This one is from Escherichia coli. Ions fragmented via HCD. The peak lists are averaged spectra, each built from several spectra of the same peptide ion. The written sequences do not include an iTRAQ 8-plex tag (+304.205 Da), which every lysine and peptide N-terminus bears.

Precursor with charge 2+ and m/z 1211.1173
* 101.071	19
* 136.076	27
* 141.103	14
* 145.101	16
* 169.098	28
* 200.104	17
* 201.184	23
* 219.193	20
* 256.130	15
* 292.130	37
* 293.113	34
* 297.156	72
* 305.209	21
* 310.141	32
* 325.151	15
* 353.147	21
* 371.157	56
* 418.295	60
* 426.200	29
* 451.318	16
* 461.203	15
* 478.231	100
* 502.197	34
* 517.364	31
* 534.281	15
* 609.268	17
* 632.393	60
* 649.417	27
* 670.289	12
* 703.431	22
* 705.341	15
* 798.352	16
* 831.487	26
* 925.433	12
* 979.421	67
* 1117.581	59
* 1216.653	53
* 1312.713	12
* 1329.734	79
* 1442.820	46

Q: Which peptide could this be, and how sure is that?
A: IVDAQGNDVLIPGTDMPAQY (99%)

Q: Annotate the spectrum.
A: {"101.071": "imm Q", "136.076": "imm Y", "141.103": "internal PA-CO", "169.098": "internal PA", "200.104": "internal AQ", "256.130": "internal PGT", "292.130": "y2-H2O", "293.113": "y2-NH3", "297.156": "internal PAQ", "305.209": "whole tag", "310.141": "y2", "371.157": "internal PGTD", "418.295": "b1", "461.203": "y4-NH3", "478.231": "y4", "502.197": "internal PGTDM", "517.364": "b2", "609.268": "y5", "632.393": "b3", "703.431": "b4", "831.487": "b5", "979.421": "y9", "1117.581": "b8", "1216.653": "b9", "1312.713": "b10-NH3", "1329.734": "b10", "1442.820": "b11"}

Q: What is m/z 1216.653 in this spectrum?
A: Ion: b9. m/z: 1216.653. Corresponds to the first 9 residues (IVDAQGNDV), charge 1+.